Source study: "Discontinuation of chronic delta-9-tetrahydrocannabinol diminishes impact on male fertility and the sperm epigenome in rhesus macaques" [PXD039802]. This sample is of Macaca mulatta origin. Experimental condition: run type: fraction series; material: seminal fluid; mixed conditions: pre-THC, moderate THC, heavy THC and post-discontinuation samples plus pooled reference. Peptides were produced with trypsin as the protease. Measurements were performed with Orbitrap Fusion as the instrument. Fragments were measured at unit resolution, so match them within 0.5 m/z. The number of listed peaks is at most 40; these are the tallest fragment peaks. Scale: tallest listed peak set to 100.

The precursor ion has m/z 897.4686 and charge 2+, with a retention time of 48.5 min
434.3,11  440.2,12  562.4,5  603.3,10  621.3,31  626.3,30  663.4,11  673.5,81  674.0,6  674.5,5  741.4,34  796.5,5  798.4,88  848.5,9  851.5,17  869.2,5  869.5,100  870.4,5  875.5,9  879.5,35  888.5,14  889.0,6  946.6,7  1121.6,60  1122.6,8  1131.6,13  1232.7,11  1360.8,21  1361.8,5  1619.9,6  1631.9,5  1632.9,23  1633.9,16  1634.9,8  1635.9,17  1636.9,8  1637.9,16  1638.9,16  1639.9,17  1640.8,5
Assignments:
673.5: y6
946.6: y9
1131.6: y11
1232.7: y12
1360.8: y14
434.3: b1
562.4: b3
663.4: b4
848.5: b6
1121.6: b9
1619.9: b14
1122.6: b9 13C
1361.8: y14 13C
Candidates:
#1 [+304.2071]-EGATGQGTN[+0.9840]GSQLLR	probable
Molecular formula: C67[13C]7H125N21[15N]2O28
Precursor error: -0.8 ppm
Share of listed intensity explained: 31%
Cleavages seen: 6 of 14
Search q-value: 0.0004
Protein match: Sperm associated antigen 11B (SPAG11B, A0A5F7ZHF7)
Species: Macaca mulatta
Order taken from the database: G2-A3, G5-Q6, G7-N9, G10-L14